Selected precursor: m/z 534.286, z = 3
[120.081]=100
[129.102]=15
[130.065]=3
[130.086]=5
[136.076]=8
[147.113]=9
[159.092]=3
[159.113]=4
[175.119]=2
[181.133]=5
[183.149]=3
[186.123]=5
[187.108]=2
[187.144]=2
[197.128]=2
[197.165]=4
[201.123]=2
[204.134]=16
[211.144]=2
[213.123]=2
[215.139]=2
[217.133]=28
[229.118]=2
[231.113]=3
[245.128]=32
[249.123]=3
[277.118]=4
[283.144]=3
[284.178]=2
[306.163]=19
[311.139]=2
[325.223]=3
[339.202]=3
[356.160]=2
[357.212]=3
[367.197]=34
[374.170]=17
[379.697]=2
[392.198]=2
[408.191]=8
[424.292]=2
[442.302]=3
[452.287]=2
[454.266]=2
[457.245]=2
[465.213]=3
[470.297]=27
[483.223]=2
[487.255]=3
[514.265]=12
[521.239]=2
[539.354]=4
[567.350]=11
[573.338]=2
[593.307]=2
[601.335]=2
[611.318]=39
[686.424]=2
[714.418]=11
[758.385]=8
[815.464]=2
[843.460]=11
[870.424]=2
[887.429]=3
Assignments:
- 120.081: immonium F
- 611.318: y5
- 367.197: y3
- 245.128: int(PF)
- 217.133: int(PF-CO)
- 470.297: b4
- 306.163: y5(2+)
- 374.170: int(PFE)
- 204.134: y2
- 129.102: y1-H2O
- 514.265: y4
- 843.460: b7
- 567.350: b5
- 714.418: b6
- 147.113: y1
- 136.076: immonium Y
- 758.385: y6
- 408.191: int(PFY)
- 130.086: y1-NH3
- 186.123: y2-H2O
- 277.118: int(FE)
- 539.354: a5
- 357.212: b3
- 465.213: int(PFYG)
- 442.302: a4
- 887.429: y7
- 249.123: y4-NH3(2+)
- 283.144: int(FY-CO)
- 487.255: b8-NH3(2+)
- 339.202: b3-H2O
- 379.697: y6(2+)
- 815.464: a7
- 392.198: int(FPF)
- 201.123: int(VE-CO)
- 521.239: int(PFEF)
- 229.118: int(VE)
- 686.424: a6
- 356.160: int(PFE-H2O)
- 284.178: b5(2+)
- 311.139: int(FY)
- 187.108: y2-NH3
- 211.144: b2-NH3
- 452.287: b4-H2O
ID: KVELPFEFPFYGK - very high
Mods: none; Residues whose order the peaks leave open: K1-E3

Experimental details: The sample was digested using trypsin. The instrument in this experiment was Q Exactive; ions were fragmented by HCD.